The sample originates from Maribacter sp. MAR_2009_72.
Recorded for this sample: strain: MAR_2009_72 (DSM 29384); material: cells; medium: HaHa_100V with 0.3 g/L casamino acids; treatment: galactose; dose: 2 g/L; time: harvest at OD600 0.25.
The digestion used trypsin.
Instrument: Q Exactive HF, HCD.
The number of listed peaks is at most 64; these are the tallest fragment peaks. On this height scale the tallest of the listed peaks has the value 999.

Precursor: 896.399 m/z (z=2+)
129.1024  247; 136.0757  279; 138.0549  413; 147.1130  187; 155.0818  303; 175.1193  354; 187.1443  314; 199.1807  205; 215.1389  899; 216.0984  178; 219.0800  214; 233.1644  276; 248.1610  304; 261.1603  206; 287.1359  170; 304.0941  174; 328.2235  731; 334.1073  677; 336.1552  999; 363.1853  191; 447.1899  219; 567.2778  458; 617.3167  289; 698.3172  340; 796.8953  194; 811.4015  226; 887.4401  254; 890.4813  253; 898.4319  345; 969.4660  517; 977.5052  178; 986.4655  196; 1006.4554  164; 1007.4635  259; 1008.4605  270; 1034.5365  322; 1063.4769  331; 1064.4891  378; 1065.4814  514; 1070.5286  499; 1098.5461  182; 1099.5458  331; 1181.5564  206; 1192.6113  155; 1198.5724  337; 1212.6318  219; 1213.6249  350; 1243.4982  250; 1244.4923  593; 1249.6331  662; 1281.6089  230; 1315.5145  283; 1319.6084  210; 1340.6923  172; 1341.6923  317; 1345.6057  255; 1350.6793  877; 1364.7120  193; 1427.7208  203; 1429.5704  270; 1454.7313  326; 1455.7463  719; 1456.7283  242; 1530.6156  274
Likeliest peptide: AM[+15.9949]DLM[+15.9949]QTASLMGFDTK (99%)
Mods: oxidation on M2 and oxidation on M5; Explained intensity: 27%; Bonds covered: 13 of 15; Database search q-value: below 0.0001; Residues the ladder does not order: A1-M2, G12-F13
Fragment ions: y1-18 = 129.1024, y1 = 147.1130, b2-64 = 155.0818, b2 = 219.0800, y2 = 248.1610, b3 = 334.1073, y3 = 363.1853, b4 = 447.1899, y5 = 567.2778, y6 = 698.3172, y7 = 811.4015, y8 = 898.4319, y9 = 969.4660, y10 = 1070.5286, y11-17 = 1181.5564, y11 = 1198.5724, y12-64 = 1281.6089, y12 = 1345.6057